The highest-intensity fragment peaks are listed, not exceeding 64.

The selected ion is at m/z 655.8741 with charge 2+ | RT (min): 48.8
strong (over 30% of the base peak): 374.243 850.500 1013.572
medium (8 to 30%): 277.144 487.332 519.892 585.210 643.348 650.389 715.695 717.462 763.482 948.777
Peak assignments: 374.243 (y3); 487.332 (y4); 650.389 (y5); 763.482 (y6); 850.500 (y7); 1013.572 (y8); 643.348 (b6-H2O)
Assignment: (+42.01)-AAIYSLYIINK - near certain
Elemental formula: C63H99N13O17
Mass error: +4.2 ppm
Matched intensity: 73%
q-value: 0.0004
Measured neutral mass: 1309.734 Da

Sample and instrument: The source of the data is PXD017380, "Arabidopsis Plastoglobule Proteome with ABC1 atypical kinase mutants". Taxonomy: Arabidopsis thaliana. Conditions of this sample: strain: Col-0; time: 2.5 weeks growth; medium: soil, 16 hour photoperiod. Enzyme used for proteolysis: trypsin. Tandem mass spectra were obtained on Q Exactive.